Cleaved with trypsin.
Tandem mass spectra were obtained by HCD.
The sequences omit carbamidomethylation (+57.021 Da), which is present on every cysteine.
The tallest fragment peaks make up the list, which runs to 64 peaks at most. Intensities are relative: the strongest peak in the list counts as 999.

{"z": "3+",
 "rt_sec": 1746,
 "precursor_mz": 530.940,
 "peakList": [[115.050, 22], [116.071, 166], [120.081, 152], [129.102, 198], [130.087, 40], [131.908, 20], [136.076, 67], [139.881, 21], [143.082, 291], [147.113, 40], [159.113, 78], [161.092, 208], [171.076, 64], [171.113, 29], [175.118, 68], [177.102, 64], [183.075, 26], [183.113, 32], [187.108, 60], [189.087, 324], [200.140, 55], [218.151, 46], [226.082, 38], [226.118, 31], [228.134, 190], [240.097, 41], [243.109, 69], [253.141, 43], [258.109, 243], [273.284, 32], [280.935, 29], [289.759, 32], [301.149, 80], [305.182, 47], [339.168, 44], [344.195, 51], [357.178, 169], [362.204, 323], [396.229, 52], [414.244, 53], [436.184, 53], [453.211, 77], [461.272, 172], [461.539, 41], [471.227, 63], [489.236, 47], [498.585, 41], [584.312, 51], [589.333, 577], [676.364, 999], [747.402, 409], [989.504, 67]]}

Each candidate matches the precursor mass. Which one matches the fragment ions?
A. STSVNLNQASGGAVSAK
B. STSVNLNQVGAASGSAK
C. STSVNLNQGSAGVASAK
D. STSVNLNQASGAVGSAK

Result: D, STSVNLNQASGAVGSAK. b and y ions matched in the spectrum: 9 for A, 8 for B, 7 for C and 11 for D.

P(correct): 99%
Fragment annotation: [(676.364, "y8"), (589.333, "y7"), (747.402, "y9"), (189.087, "b2"), (362.204, "y4"), (258.109, "b3-H2O"), (161.092, "a2"), (129.102, "y1-H2O"), (228.134, "internal NL"), (461.272, "y5"), (357.178, "b4-H2O"), (301.149, "internal SVN"), (159.113, "internal SV-CO"), (243.109, "internal NQ"), (989.504, "y11"), (171.076, "b2-H2O"), (471.227, "b5-H2O"), (187.108, "internal SV"), (200.140, "y2-H2O"), (584.312, "b6-H2O"), (344.195, "y4-H2O"), (305.182, "y3"), (489.236, "b5"), (218.151, "y2"), (147.113, "y1"), (130.087, "y1-NH3"), (171.113, "internal AV")]